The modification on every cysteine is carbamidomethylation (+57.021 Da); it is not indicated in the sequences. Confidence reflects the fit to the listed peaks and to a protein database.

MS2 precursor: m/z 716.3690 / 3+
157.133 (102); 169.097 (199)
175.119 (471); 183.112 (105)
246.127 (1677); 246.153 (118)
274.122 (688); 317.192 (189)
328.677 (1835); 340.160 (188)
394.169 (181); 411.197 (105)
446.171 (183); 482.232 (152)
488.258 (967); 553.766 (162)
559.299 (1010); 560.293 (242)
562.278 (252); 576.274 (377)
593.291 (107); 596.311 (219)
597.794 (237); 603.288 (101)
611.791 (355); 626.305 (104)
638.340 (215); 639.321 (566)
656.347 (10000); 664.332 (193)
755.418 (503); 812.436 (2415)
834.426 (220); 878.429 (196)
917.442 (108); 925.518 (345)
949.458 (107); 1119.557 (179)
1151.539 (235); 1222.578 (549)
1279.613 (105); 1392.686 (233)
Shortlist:
  CLN[Deamidated]GLKETYAALGVPAGNAAR [95%]
Modified residues: deamidation on N3 | Elemental formula: C92H151N27O30S | Mass error: +0.5 ppm | Neutral mass: 2146.085 Da | Order not shown by the fragments: C1-L2, N3-G4, L5-T8, Y9-A10, G17-N18
Identified fragments:
157.133 (102) (none); 169.097 (199) (int. PA)
175.119 (471) (y1); 183.112 (105) (none)
246.127 (1677) (a2); 246.153 (118) (y2)
274.122 (688) (b2); 317.192 (189) (y3)
328.677 (1835) (y7 2+); 340.160 (188) (int. PAGN)
394.169 (181) (none); 411.197 (105) (int. PAGNA)
446.171 (183) (b4); 482.232 (152) (int. PAGNAA)
488.258 (967) (y5); 553.766 (162) (none)
559.299 (1010) (y6); 560.293 (242) (none)
562.278 (252) (none); 576.274 (377) (b10 2+)
593.291 (107) (none); 596.311 (219) (none)
597.794 (237) (none); 603.288 (101) (none)
611.791 (355) (b11 2+); 626.305 (104) (none)
638.340 (215) (none); 639.321 (566) (y7-NH3)
656.347 (10000) (y7); 664.332 (193) (none)
755.418 (503) (y8); 812.436 (2415) (y9)
834.426 (220) (none); 878.429 (196) (none)
917.442 (108) (b8); 925.518 (345) (y10)
949.458 (107) (none); 1119.557 (179) (none)
1151.539 (235) (b10); 1222.578 (549) (b11)
1279.613 (105) (none); 1392.686 (233) (b13)

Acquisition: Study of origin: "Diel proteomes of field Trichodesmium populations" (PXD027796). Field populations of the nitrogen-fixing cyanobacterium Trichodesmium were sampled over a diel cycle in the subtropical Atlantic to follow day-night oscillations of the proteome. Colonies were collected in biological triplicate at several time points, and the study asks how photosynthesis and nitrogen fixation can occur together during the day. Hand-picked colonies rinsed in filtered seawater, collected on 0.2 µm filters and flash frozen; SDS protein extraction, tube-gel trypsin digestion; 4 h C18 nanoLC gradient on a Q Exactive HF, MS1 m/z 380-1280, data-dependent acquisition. Conditions of this sample: organism: Trichodesmium; material: colonies of mixed morphology; setting: open ocean surface, subtropical Atlantic; extract: SDS protein extract, tryptic digest. Digested with trypsin. The instrument was Q Exactive HF.